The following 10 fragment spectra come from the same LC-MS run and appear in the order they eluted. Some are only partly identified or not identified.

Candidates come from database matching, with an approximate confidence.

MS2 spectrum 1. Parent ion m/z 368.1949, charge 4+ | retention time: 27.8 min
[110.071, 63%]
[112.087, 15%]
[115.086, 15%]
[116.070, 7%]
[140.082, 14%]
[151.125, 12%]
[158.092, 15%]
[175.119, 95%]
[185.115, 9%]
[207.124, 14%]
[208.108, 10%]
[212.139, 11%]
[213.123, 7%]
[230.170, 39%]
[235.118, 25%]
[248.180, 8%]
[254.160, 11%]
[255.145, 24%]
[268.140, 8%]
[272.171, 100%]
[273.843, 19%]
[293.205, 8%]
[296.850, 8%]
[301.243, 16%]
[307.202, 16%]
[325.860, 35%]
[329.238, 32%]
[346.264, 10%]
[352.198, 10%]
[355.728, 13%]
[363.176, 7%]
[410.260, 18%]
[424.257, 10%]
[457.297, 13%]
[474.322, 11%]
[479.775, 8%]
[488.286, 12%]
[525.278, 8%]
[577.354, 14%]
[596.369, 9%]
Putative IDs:
  [TMT6plex]-VQRPHSS[Phospho]PPR (75%)
  [TMT6plex]-VQRPHS[Phospho]SPPR (20%)
Same sequence; the site is what is uncertain.
Peaks accounted for (first sequence): immonium H at 110.071 | immonium R-NH3 at 112.087 | y1-NH3 at 158.092 | y1 at 175.119 | y3++ at 185.115 | int PH-CO at 207.124 | cleaved tag at 230.170 | int PH at 235.118 | y2-H2O at 254.160 | y2-NH3 at 255.145 | y2 at 272.171 | a1 at 301.243 | b3++ at 307.202 | b1 at 329.238 | y3-NH3 at 352.198 | b4++ at 355.728 | b5++ at 424.257 | b2 at 457.297 | y5-H3PO4 at 525.278 | b3-NH3 at 596.369

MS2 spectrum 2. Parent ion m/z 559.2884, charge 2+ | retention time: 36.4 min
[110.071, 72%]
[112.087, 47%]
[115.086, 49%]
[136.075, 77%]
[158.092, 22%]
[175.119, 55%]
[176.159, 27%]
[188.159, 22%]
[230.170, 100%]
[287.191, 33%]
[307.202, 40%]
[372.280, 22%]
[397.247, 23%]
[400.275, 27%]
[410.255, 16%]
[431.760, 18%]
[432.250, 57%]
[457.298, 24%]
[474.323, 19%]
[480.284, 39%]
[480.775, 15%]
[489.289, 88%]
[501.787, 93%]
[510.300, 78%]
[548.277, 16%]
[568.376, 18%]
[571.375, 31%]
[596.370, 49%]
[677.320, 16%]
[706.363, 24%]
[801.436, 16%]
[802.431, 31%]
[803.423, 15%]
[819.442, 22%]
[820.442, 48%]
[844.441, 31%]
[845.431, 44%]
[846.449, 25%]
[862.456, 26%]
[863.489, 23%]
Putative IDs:
  [TMT6plex]-GIGRYS[Phospho]R (60%)
  [TMT6plex]-GIGRY[Phospho]SR (35%)
Same sequence; the site is what is uncertain.
Peaks accounted for (first sequence): immonium R-NH3 at 112.087 | immonium Y at 136.075 | y1-NH3 at 158.092 | y1 at 175.119 | cleaved tag at 230.170 | b1 at 287.191 | b4++ at 307.202 | a2 at 372.280 | b2 at 400.275 | b3 at 457.298 | p-H3PO4++ at 510.300 | b4-NH3 at 596.370

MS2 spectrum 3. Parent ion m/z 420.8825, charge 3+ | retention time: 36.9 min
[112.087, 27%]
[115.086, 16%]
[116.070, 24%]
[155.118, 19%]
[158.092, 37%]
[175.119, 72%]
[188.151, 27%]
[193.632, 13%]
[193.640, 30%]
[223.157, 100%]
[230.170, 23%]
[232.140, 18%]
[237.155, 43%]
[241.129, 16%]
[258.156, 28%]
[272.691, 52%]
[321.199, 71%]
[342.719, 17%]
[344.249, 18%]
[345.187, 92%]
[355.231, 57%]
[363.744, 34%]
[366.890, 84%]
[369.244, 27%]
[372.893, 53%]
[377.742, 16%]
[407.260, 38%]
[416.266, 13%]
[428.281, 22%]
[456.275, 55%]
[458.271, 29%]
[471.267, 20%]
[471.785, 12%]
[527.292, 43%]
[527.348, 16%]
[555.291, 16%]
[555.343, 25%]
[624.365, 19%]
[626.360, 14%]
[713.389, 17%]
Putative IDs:
  [TMT6plex]-RSVS[Phospho]LSM[Oxidation]R (98%)
Peaks accounted for: immonium R-NH3 at 112.087 | y1-NH3 at 158.092 | y1 at 175.119 | b1++ at 193.640 | cleaved tag at 230.170 | b2++ at 237.155 | y2-CH4SO at 258.156 | b4-H3PO4++ at 321.199 | y3-CH4SO at 345.187 | b5-H3PO4++ at 377.742 | b2-NH3 at 456.275 | y4-CH4SO at 458.271 | b3-NH3 at 555.343

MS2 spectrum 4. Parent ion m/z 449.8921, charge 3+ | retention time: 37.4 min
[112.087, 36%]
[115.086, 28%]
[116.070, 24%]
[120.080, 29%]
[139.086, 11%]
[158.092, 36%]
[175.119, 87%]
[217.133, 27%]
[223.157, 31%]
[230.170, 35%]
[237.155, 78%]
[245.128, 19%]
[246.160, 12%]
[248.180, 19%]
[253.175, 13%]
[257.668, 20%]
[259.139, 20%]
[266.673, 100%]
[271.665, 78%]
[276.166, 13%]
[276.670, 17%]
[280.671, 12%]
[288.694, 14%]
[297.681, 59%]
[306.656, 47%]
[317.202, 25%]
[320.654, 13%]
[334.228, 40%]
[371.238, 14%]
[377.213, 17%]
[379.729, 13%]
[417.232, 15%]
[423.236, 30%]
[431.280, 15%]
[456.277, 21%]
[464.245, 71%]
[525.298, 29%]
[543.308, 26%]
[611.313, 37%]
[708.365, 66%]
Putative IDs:
  [TMT6plex]-SRS[Phospho]PFSTTR (99%)
Peaks accounted for: immonium R-NH3 at 112.087 | immonium F at 120.080 | y1-NH3 at 158.092 | y1 at 175.119 | int PF-CO at 217.133 | cleaved tag at 230.170 | b2++ at 237.155 | int PF at 245.128 | y2-NH3 at 259.139 | b3-H3PO4++ at 271.665 | y2 at 276.166 | b1 at 317.202 | b3++ at 320.654 | y3 at 377.213 | p-H3PO4+++ at 417.232 | b2-NH3 at 456.277 | y4 at 464.245 | y5 at 611.313 | y6 at 708.365

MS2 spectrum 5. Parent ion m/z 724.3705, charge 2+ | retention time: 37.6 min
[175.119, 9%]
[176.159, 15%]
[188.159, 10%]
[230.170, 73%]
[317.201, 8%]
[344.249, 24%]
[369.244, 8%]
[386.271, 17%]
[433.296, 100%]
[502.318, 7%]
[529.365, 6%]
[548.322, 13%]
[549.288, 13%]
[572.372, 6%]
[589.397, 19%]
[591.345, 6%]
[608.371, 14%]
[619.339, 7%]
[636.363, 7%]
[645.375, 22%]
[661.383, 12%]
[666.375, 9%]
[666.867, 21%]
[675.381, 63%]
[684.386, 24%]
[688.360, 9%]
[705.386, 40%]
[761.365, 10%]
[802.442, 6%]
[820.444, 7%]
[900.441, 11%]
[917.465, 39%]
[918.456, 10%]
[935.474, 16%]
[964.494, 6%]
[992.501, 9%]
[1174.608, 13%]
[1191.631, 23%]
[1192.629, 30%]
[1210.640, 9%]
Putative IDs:
  [TMT6plex]-RSYS[Phospho]PDGK[TMT6plex] (99%)
Peaks accounted for: cleaved tag at 230.170 | b1 at 386.271 | y2 at 433.296 | y3 at 548.322 | a3 at 608.371 | b3-NH3 at 619.339 | b3 at 636.363 | y4 at 645.375 | p-H3PO4++ at 675.381 | b4-H3PO4 at 705.386 | b5-H3PO4 at 802.442 | b6-H3PO4 at 917.465 | y7-H3PO4 at 964.494

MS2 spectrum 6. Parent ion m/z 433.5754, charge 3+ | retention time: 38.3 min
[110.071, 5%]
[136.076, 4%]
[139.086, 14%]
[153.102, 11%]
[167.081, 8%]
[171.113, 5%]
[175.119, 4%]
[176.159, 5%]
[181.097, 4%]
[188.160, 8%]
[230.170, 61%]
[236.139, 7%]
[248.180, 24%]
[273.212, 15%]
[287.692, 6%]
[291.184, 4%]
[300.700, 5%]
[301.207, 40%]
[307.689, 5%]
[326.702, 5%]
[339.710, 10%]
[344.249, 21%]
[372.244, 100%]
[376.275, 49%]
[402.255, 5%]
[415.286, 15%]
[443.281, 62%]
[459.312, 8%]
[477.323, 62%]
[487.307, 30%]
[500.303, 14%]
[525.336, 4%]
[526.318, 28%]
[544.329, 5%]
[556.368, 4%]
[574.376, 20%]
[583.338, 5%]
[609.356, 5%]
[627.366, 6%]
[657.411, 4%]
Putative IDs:
  [TMT6plex]-AAATT[Phospho]PTK[TMT6plex] (95%)
Peaks accounted for: cleaved tag at 230.170 | a1 at 273.212 | y3++ at 287.692 | b1 at 301.207 | a2 at 344.249 | b2 at 372.244 | y1 at 376.275 | a3 at 415.286 | b3 at 443.281 | y2-H2O at 459.312 | y2 at 477.323 | b4-H2O at 526.318 | b4 at 544.329 | y3-H2O at 556.368 | y3 at 574.376 | b5-H3PO4 at 627.366 | y4-H3PO4 at 657.411

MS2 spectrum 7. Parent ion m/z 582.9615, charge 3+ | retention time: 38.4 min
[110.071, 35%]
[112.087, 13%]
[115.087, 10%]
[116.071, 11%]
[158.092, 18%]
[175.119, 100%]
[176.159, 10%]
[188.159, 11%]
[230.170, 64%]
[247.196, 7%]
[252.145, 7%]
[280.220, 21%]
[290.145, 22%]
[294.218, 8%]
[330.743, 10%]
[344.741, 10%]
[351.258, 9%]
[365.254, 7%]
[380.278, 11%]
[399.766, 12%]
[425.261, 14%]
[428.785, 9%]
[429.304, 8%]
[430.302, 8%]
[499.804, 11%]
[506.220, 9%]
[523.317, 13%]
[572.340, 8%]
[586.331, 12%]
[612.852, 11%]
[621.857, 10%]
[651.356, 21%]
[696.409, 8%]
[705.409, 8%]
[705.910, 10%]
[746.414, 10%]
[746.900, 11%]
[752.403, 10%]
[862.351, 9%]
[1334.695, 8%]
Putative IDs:
  [TMT6plex]-K[TMT6plex]TVS[Phospho]ASESEDR (85%)
  [TMT6plex]-K[TMT6plex]TVSAS[Phospho]ESEDR (10%)
Same sequence; the site is what is uncertain.
Peaks accounted for (first sequence): immonium R-NH3 at 112.087 | y1-NH3 at 158.092 | y1 at 175.119 | cleaved tag at 230.170 | y2 at 290.145 | b1++ at 294.218 | b2++ at 344.741 | b4-H3PO4++ at 428.785 | y4 at 506.220 | b7-H3PO4++ at 572.340 | y8-H3PO4 at 862.351

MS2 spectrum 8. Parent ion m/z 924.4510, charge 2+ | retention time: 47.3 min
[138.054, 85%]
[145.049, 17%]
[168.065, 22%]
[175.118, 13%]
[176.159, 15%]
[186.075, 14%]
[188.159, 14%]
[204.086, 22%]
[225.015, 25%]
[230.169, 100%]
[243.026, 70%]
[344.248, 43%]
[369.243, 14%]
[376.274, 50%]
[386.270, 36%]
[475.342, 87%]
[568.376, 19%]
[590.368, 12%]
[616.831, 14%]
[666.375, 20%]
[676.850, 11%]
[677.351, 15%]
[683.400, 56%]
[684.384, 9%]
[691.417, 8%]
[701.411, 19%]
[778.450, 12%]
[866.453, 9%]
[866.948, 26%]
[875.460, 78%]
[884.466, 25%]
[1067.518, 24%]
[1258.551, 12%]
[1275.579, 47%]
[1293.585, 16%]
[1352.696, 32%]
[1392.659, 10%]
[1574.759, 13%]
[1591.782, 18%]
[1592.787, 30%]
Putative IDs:
  [TMT6plex]-RLS[Phospho]DC[Carbamidomethyl]ESTDVK[TMT6plex] (90%)
  [TMT6plex]-RLSDC[Carbamidomethyl]ES[Phospho]TDVK[TMT6plex] (5%)
Same sequence; the site is what is uncertain.
Peaks accounted for (first sequence): cleaved tag at 230.169 | y1 at 376.274 | b1 at 386.270 | y2 at 475.342 | b3-H3PO4 at 568.376 | y3 at 590.368 | b4-H3PO4 at 683.400 | y4 at 691.417 | y5 at 778.450 | p-H3PO4++ at 875.460 | y7 at 1067.518 | b9-H3PO4 at 1275.579

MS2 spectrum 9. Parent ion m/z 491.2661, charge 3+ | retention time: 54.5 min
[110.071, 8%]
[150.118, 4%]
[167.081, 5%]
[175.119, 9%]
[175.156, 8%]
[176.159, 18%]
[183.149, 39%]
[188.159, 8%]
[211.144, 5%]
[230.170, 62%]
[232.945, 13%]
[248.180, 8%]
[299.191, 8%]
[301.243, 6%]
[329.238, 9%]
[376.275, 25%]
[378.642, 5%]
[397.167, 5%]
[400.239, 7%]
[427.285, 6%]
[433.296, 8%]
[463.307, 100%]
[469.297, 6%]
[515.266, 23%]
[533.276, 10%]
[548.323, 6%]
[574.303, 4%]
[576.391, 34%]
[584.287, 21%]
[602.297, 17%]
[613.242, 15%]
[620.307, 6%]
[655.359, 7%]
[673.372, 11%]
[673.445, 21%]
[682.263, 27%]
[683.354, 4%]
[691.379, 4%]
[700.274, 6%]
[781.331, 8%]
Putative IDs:
  [TMT6plex]-S[Phospho]TDSVPISK[TMT6plex] (90%)
  [TMT6plex]-ST[Phospho]DSVPISK[TMT6plex] (5%)
Same sequence; the site is what is uncertain.
Peaks accounted for (first sequence): int PI-CO at 183.149 | int PI at 211.144 | cleaved tag at 230.170 | y1 at 376.275 | b1 at 397.167 | b2-H3PO4 at 400.239 | y2 at 463.307 | b3-H3PO4 at 515.266 | y3 at 576.391 | b4-H3PO4 at 602.297 | b3 at 613.242 | y4 at 673.445 | b4-H2O at 682.263 | b4 at 700.274 | b5-H2O at 781.331

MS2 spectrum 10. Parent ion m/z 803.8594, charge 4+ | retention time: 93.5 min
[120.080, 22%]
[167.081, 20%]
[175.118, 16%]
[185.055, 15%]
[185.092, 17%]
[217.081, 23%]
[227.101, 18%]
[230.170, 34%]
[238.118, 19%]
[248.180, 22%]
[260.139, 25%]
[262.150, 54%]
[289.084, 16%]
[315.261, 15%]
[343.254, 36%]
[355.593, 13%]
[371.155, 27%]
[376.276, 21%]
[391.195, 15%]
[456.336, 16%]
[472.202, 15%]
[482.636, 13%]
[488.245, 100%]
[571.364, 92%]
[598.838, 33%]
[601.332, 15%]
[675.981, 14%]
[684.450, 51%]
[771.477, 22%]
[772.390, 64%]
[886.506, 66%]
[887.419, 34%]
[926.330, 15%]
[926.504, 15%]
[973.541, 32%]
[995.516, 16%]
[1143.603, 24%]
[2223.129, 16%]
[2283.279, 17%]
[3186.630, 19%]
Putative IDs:
  [TMT6plex]-LLDLSDSTS[Phospho]VAS[Phospho]FPSADETDGNLPESR (10%)
  [TMT6plex]-LLDLSDSTS[Phospho]VASFPS[Phospho]ADETDGNLPESR (10%)
  [TMT6plex]-LLDLSDSTSVAS[Phospho]FPS[Phospho]ADETDGNLPESR (10%)
  [TMT6plex]-LLDLSDST[Phospho]SVAS[Phospho]FPSADETDGNLPESR (10%)
  something else (60%)
Same sequence; the site is what is uncertain.
Peaks accounted for (first sequence): immonium F at 120.080 | int PS-H2O at 167.081 | y1 at 175.118 | int PS at 185.092 | int TD at 217.081 | int PE at 227.101 | cleaved tag at 230.170 | y2 at 262.150 | a1 at 315.261 | b1 at 343.254 | int PSAD at 371.155 | y3 at 391.195 | b2 at 456.336 | y4 at 488.245 | b3 at 571.364 | y5 at 601.332 | b4 at 684.450 | b5 at 771.477 | y7 at 772.390 | b6 at 886.506 | y8 at 887.419 | b7 at 973.541 | b9-H3PO4 at 1143.603

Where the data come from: The sample comes from Homo sapiens. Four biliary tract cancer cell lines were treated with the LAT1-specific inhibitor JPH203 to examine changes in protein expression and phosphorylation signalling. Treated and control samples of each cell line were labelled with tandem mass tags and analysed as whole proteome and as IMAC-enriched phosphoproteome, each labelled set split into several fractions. The sample: strain: KKU-100; material: biliary tract cancer cells; extract: IMAC phosphopeptide enrichment. The protease used was trypsin. Data were collected on Q Exactive.